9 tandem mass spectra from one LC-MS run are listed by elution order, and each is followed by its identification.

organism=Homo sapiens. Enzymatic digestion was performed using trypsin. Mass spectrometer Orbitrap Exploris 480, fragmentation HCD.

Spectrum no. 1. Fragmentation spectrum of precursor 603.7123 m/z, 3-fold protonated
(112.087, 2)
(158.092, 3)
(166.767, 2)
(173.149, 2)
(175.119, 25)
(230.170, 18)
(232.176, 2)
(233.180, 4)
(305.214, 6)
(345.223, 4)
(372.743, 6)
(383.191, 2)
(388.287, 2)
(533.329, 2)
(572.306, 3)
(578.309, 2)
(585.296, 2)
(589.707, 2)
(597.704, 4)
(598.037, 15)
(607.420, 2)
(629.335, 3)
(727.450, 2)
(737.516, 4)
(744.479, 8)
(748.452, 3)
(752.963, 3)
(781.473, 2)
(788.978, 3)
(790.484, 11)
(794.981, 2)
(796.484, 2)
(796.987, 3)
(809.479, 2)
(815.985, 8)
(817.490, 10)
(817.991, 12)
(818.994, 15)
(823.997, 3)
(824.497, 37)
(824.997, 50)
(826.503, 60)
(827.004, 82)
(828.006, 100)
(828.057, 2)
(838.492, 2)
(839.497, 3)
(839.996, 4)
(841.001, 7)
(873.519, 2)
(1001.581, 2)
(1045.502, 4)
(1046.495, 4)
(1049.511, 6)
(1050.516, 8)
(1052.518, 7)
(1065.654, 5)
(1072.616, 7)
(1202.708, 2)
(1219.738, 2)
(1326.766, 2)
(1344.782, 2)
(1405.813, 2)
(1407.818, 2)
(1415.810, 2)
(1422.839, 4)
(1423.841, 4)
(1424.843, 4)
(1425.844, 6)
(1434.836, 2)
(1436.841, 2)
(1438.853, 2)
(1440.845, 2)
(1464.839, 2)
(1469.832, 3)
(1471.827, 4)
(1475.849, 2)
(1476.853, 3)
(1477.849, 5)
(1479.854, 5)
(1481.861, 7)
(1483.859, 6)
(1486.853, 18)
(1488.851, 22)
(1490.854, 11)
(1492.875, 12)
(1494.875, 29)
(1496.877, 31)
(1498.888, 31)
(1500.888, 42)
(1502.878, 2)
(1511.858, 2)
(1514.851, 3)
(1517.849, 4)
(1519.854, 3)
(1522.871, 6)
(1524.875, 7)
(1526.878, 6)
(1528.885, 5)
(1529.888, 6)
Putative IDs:
#1 (+304.21)-K(+304.21)AQEHK(+304.21)R (good, 90%)
Marked peaks: [(112.087, "Imm-R-NH3"), (158.092, "y1-NH3"), (175.119, "y1"), (305.214, "cleaved tag"), (372.743, "y3 2+"), (533.329, "b4 2+"), (597.704, "prec-H2O 3+"), (598.037, "prec-NH3 3+"), (607.420, "y2"), (727.450, "y3-NH3"), (737.516, "b1"), (744.479, "y3"), (873.519, "y4"), (1001.581, "y5"), (1065.654, "b4"), (1072.616, "y6"), (1202.708, "b5")]

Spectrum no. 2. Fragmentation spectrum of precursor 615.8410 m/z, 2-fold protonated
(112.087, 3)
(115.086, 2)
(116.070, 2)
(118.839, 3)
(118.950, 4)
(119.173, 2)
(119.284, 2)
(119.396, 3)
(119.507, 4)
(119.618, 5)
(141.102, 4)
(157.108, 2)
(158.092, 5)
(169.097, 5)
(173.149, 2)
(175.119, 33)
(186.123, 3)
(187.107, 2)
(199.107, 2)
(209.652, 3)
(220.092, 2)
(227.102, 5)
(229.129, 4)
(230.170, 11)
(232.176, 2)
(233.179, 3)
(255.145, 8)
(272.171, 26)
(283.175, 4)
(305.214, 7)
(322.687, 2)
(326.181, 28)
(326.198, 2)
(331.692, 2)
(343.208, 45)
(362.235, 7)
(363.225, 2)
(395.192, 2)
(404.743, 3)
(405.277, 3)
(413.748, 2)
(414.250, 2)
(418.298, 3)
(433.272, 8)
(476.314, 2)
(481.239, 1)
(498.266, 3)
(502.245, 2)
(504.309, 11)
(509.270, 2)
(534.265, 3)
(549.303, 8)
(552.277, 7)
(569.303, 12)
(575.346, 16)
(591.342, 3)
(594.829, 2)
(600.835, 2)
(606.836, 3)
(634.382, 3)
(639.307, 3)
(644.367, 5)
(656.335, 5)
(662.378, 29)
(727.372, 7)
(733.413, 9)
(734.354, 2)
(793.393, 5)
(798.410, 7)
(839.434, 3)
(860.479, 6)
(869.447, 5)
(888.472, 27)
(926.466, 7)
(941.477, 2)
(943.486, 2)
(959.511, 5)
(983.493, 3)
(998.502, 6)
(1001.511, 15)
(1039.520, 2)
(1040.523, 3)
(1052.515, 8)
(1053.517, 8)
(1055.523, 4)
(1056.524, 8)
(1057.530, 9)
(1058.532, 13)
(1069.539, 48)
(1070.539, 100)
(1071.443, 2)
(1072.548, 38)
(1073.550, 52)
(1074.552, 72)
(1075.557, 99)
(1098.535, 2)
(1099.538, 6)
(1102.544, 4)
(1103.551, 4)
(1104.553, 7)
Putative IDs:
#1 (+304.21)-GAAASPEPAR (good, 95%)
Marked peaks: [(112.087, "Imm-R-NH3"), (157.108, "y1-H2O"), (158.092, "y1-NH3"), (175.119, "y1"), (229.129, "y2-NH3"), (305.214, "cleaved tag"), (326.181, "y3-NH3"), (343.208, "y3"), (362.235, "b1"), (395.192, "internal PEPA"), (405.277, "a2"), (433.272, "b2"), (476.314, "a3"), (504.309, "b3"), (552.277, "y5-NH3"), (569.303, "y5"), (575.346, "b4"), (606.836, "prec-H2O 2+"), (634.382, "a5"), (639.307, "y6-NH3"), (644.367, "b5-H2O"), (656.335, "y6"), (662.378, "b5"), (727.372, "y7"), (798.410, "y8"), (860.479, "a7"), (869.447, "y9"), (888.472, "b7")]

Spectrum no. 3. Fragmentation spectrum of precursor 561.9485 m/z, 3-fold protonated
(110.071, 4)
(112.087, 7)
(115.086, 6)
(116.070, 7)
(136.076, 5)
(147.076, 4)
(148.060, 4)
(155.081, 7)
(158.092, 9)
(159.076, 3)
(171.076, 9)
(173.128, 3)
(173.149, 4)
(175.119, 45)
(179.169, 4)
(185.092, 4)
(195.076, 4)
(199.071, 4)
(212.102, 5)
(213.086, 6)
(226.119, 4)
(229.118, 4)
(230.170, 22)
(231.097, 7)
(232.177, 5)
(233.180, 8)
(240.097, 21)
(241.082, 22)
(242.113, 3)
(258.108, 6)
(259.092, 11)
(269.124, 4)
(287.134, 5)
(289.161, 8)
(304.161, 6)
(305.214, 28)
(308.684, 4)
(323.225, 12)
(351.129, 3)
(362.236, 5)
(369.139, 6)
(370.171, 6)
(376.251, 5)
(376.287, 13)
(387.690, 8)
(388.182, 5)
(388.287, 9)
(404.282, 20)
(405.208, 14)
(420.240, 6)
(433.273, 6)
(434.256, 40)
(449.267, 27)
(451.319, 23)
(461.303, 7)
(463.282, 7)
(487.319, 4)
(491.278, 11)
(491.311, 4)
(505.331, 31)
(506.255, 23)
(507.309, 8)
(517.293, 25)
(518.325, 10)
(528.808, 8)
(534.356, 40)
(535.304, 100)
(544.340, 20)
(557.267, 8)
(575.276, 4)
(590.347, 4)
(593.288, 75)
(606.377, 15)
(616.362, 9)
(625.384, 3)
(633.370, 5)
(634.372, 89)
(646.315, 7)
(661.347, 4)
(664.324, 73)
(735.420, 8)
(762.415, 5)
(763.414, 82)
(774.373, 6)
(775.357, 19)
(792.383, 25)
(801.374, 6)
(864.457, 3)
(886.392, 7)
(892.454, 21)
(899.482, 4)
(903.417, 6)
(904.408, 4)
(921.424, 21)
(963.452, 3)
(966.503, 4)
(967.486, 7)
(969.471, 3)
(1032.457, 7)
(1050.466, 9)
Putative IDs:
#1 (+304.21)-ETVEEQASTTER (firm, 99%)
Marked peaks: [(112.087, "Imm-R-NH3"), (158.092, "y1-NH3"), (159.076, "internal AS"), (175.119, "y1"), (213.086, "internal TE-H2O"), (229.118, "internal VE"), (231.097, "internal TE"), (240.097, "internal EQ-H2O"), (241.082, "internal EE-H2O"), (258.108, "internal EQ"), (259.092, "internal EE"), (287.134, "y2-NH3"), (304.161, "y2"), (305.214, "cleaved tag"), (387.690, "y7-H2O 2+"), (388.182, "y3-NH3"), (405.208, "y3"), (434.256, "b1"), (506.255, "y4"), (507.309, "a2"), (517.293, "b2-H2O"), (535.304, "b2"), (575.276, "y10 2+"), (593.288, "y5"), (606.377, "a3"), (616.362, "b3-H2O"), (634.372, "b3"), (646.315, "y6-H2O"), (664.324, "y6"), (735.420, "a4"), (763.414, "b4"), (774.373, "y7-H2O"), (775.357, "y7-NH3"), (792.383, "y7"), (864.457, "a5"), (892.454, "b5"), (903.417, "y8-H2O"), (921.424, "y8"), (1032.457, "y9-H2O"), (1050.466, "y9")]

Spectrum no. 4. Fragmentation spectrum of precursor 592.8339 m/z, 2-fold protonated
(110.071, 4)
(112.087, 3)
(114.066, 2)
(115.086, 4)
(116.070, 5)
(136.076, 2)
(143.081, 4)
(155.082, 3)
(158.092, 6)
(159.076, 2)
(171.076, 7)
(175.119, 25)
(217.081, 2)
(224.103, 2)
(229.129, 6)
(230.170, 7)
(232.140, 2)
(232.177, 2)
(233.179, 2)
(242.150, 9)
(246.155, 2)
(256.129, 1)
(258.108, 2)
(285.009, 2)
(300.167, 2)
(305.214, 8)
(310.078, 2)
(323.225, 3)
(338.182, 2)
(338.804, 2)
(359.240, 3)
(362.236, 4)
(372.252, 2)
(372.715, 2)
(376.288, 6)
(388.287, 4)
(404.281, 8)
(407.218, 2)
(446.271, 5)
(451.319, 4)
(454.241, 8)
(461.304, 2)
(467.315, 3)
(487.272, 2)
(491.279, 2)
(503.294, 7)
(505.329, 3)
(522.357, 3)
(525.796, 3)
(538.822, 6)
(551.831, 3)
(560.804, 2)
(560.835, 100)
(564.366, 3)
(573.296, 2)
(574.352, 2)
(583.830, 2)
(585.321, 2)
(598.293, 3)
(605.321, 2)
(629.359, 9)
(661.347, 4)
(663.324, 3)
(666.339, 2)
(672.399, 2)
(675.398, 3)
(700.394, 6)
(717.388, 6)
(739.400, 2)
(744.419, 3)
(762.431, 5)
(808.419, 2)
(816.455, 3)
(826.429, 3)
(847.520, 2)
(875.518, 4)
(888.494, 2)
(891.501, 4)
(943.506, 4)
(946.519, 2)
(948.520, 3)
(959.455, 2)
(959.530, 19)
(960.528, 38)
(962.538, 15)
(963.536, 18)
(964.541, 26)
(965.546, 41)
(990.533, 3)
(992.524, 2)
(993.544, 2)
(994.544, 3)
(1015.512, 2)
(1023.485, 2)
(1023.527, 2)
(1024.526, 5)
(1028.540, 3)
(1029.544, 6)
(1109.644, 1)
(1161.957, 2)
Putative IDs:
#1 (+304.21)-VTSM(+15.99)SLAR (good, 90%)
Marked peaks: [(112.087, "Imm-R-NH3"), (158.092, "y1-NH3"), (175.119, "y1"), (229.129, "y2-NH3"), (246.155, "y2"), (305.214, "cleaved tag"), (359.240, "y3"), (376.288, "a1"), (404.281, "b1"), (446.271, "y4"), (505.329, "b2"), (560.835, "prec-CH4SO 2+"), (564.366, "a3"), (574.352, "b3-H2O"), (583.830, "prec-H2O 2+"), (675.398, "b4-CH4SO"), (717.388, "y7-CH4SO"), (739.400, "b4"), (762.431, "b5-CH4SO"), (808.419, "b5-H2O"), (826.429, "b5"), (875.518, "b6-CH4SO")]

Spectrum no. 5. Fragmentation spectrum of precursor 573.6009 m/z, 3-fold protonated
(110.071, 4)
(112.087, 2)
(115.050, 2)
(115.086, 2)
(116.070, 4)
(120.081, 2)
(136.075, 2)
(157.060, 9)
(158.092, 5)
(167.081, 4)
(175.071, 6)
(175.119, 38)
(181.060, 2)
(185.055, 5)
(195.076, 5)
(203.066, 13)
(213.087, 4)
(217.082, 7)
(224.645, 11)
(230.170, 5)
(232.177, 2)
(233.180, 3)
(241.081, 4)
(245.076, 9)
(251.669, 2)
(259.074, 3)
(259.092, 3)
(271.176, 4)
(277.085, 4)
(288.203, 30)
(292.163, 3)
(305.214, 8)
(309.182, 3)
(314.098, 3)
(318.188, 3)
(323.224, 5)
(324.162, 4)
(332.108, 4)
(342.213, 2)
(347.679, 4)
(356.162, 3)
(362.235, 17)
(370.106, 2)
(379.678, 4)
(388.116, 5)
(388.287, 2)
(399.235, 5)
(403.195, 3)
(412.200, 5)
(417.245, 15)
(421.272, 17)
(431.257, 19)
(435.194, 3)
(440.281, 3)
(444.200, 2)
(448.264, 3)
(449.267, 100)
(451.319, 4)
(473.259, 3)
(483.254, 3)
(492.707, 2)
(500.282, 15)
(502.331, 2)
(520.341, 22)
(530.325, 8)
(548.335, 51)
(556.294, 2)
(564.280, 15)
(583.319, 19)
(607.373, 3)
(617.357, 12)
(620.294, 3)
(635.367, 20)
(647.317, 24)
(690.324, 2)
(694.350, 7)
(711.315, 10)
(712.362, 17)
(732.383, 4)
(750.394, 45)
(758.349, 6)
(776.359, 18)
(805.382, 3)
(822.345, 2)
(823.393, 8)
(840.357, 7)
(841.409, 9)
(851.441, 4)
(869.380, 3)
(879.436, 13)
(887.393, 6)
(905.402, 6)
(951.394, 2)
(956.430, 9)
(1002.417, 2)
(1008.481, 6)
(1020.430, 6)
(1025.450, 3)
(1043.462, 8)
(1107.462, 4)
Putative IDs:
#1 (+304.21)-GSVSDEEM(+15.99)M(+15.99)ELR (firm, 99%)
Marked peaks: [(112.087, "Imm-R-NH3"), (158.092, "y1-NH3"), (175.071, "internal SD-CO"), (175.119, "y1"), (185.055, "internal SD-H2O"), (203.066, "internal SD"), (217.082, "internal DE-CO"), (241.081, "internal EE-H2O"), (245.076, "internal DE"), (259.074, "internal EM(+15.99)-H2O"), (259.092, "internal EE"), (271.176, "y2-NH3"), (277.085, "internal EM(+15.99)"), (288.203, "y2"), (305.214, "cleaved tag"), (314.098, "internal SDE-H2O"), (324.162, "y5-CH4SO 2+"), (332.108, "internal SDE"), (356.162, "y5 2+"), (362.235, "b1"), (399.235, "y3-H2O"), (417.245, "y3"), (421.272, "a2"), (431.257, "b2-H2O"), (449.267, "b2"), (500.282, "y4-CH4SO"), (520.341, "a3"), (530.325, "b3-H2O"), (548.335, "b3"), (564.280, "y4"), (607.373, "a4"), (617.357, "b4-H2O"), (635.367, "b4"), (647.317, "y5-CH4SO"), (711.315, "y5"), (732.383, "b5-H2O"), (750.394, "b5"), (776.359, "y6-CH4SO"), (822.345, "y6-H2O"), (840.357, "y6"), (851.441, "a6"), (879.436, "b6"), (905.402, "y7-CH4SO"), (951.394, "y7-H2O"), (1008.481, "b7"), (1020.430, "y8-CH4SO"), (1107.462, "y9-CH4SO")]

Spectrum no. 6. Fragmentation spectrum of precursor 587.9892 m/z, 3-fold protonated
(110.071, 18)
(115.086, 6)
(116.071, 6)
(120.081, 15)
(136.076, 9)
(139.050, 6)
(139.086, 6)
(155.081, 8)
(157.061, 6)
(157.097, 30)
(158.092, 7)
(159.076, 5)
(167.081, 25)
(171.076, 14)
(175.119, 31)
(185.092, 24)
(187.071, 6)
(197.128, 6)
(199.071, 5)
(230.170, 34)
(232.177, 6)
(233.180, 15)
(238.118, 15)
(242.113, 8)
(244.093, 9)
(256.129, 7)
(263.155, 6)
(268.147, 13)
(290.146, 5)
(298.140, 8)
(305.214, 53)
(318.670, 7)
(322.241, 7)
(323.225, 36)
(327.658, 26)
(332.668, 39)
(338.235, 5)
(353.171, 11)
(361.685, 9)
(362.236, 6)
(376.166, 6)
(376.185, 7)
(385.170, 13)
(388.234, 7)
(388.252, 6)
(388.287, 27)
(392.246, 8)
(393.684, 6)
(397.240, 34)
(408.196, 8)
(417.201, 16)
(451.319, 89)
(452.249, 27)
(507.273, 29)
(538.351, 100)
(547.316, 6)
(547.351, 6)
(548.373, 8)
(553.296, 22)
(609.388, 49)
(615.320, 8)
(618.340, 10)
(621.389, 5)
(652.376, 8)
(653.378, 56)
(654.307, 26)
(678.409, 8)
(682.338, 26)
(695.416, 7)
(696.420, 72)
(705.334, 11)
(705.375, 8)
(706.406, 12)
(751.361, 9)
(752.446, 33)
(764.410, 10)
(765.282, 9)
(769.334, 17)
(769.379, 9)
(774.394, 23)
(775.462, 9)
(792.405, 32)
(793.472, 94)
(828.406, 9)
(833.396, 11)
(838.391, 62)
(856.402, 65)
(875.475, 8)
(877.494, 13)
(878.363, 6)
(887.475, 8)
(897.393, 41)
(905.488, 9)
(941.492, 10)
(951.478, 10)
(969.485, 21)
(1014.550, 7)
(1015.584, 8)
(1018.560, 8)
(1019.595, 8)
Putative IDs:
#1 (+304.21)-M(+15.99)TESSLPSASK(+304.21) (firm, 99%)
Marked peaks: [(238.118, "internal PSA-H2O"), (256.129, "internal PSA"), (305.214, "cleaved tag"), (388.234, "y5-H2O 2+"), (397.240, "y5 2+"), (451.319, "y1"), (452.249, "b1"), (538.351, "y2"), (553.296, "b2"), (609.388, "y3"), (618.340, "b3-CH4SO"), (678.409, "y4-H2O"), (682.338, "b3"), (696.420, "y4"), (705.375, "b4-CH4SO"), (751.361, "b4-H2O"), (775.462, "y5-H2O"), (792.405, "b5-CH4SO"), (793.472, "y5"), (828.406, "a5"), (838.391, "b5-H2O"), (856.402, "b5"), (905.488, "b6-CH4SO"), (941.492, "a6"), (951.478, "b6-H2O"), (969.485, "b6")]

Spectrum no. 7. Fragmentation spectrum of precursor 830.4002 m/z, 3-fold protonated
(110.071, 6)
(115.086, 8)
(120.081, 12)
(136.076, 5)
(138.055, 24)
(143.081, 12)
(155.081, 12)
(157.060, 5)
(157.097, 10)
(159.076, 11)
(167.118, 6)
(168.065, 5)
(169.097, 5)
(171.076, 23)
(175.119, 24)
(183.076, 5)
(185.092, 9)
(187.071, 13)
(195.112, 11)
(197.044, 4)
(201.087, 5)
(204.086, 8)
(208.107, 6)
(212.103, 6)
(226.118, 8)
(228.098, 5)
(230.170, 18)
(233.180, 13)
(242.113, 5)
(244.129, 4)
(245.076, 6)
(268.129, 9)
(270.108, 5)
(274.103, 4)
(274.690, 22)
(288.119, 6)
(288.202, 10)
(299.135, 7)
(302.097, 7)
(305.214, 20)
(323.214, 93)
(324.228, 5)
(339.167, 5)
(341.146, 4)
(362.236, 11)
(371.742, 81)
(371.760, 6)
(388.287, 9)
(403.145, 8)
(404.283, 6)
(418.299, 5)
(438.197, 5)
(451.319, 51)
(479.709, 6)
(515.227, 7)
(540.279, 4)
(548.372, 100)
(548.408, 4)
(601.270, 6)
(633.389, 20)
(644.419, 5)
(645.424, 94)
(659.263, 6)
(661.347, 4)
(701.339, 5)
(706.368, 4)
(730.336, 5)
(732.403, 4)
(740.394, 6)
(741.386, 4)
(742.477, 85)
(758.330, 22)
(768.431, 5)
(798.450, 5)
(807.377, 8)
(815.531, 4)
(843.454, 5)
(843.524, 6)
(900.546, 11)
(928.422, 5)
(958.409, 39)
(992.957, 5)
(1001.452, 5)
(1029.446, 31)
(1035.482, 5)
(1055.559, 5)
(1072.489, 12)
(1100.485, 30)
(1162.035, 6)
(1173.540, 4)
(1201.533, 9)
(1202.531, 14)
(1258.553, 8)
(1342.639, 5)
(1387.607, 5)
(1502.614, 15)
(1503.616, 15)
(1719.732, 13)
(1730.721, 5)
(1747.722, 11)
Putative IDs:
#1 (+42.01)-SDEREVAEAATGEDASSPPPK(+304.21) (firm, 99%)
Marked peaks: [(115.086, "internal AA-CO"), (143.081, "internal AA"), (157.097, "internal SP-CO"), (159.076, "internal TG"), (167.118, "internal PP-CO"), (183.076, "internal AE-H2O"), (185.092, "internal SP"), (187.071, "internal GE"), (195.112, "internal PP"), (201.087, "internal AE"), (226.118, "internal AAT-H2O"), (244.129, "internal AAT"), (245.076, "b2"), (270.108, "internal TGE-H2O"), (274.103, "internal DAS"), (274.690, "y2 2+"), (288.119, "internal TGE"), (302.097, "internal GED"), (305.214, "cleaved tag"), (323.214, "y3 2+"), (371.742, "y4 2+"), (403.145, "internal TGED"), (451.319, "y1"), (479.709, "b8 2+"), (515.227, "b9 2+"), (548.372, "y2"), (601.270, "b11 2+"), (645.424, "y3"), (659.263, "b5"), (730.336, "a6"), (742.477, "y4"), (758.330, "b6"), (958.409, "b8"), (1001.452, "a9"), (1029.446, "b9"), (1072.489, "a10"), (1100.485, "b10"), (1173.540, "a11"), (1201.533, "b11"), (1258.553, "b12"), (1387.607, "b13"), (1502.614, "b14"), (1503.616, "b14 iso1"), (1719.732, "a17"), (1747.722, "b17")]

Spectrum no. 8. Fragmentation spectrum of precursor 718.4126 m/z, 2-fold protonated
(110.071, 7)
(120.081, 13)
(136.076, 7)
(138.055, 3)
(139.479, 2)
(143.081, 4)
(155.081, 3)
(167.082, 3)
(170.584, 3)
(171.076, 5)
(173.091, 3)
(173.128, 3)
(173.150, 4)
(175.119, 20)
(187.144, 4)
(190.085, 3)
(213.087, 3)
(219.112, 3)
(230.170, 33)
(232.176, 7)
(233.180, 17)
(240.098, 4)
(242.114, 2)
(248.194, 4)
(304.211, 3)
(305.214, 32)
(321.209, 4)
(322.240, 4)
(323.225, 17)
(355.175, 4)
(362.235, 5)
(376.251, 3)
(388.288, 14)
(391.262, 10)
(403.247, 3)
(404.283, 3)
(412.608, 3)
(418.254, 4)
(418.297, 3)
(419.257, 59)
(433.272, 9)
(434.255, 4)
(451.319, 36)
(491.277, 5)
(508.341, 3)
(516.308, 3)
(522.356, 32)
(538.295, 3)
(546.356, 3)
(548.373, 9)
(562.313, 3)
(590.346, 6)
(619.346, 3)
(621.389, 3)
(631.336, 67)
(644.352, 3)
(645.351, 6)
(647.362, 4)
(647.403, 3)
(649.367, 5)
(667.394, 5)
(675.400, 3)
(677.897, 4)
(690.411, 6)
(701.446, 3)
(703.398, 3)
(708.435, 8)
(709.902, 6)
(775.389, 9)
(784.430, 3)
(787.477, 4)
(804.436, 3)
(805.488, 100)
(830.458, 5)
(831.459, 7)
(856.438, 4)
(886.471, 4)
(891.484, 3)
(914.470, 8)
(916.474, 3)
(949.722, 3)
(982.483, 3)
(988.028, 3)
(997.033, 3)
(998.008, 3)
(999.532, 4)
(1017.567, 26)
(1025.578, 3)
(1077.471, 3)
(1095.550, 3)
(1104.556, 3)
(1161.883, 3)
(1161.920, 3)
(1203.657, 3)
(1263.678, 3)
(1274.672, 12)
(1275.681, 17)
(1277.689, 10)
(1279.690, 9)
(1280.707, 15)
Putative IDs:
#1 (+304.21)-NPDPWAK(+304.21) (firm, 99%)
Marked peaks: [(213.087, "internal PD"), (305.214, "cleaved tag"), (355.175, "internal PWA"), (391.262, "a1"), (403.247, "y4 2+"), (419.257, "b1"), (451.319, "y1"), (516.308, "b2"), (522.356, "y2"), (631.336, "b3"), (708.435, "y3"), (709.902, "prec-NH3 2+"), (787.477, "y4-H2O"), (805.488, "y4"), (886.471, "a5"), (914.470, "b5"), (1017.567, "y6")]

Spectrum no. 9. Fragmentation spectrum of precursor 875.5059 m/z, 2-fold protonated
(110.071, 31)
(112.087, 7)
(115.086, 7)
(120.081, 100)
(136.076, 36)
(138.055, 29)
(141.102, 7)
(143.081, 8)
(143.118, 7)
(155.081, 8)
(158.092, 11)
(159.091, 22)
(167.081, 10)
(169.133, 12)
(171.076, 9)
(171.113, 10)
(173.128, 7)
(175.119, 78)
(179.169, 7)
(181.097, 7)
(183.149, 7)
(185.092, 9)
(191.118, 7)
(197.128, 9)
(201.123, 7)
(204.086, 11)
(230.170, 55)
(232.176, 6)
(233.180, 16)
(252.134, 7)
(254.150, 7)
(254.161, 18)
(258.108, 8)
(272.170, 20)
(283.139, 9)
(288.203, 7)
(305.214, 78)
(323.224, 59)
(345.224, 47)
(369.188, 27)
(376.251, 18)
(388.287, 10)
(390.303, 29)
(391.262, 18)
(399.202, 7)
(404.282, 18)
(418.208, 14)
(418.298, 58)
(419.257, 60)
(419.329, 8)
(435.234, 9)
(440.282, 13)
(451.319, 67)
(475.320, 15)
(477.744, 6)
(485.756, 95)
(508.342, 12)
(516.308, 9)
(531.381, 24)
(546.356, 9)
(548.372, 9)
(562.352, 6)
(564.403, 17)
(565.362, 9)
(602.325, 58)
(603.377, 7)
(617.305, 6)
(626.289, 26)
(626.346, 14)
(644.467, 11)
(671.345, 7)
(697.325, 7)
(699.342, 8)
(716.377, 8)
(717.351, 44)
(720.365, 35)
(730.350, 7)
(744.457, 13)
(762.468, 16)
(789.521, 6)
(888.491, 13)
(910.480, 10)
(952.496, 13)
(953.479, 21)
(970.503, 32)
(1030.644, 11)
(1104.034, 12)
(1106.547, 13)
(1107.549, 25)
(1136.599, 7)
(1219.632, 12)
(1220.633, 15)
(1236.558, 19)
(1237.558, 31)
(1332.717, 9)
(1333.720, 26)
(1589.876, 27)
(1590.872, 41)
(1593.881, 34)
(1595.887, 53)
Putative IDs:
#1 (+304.21)-ILISGLEPSTPYR (firm, 99%)
Marked peaks: [(112.087, "Imm-R-NH3"), (136.076, "Imm-Y"), (158.092, "y1-NH3"), (175.119, "y1"), (305.214, "cleaved tag"), (390.303, "a1"), (418.208, "y3-NH3"), (418.298, "b1"), (435.234, "y3"), (531.381, "b2"), (644.467, "b3"), (720.365, "y6"), (1030.644, "b7"), (1106.547, "y10"), (1219.632, "y11"), (1220.633, "y11 iso1"), (1332.717, "y12")]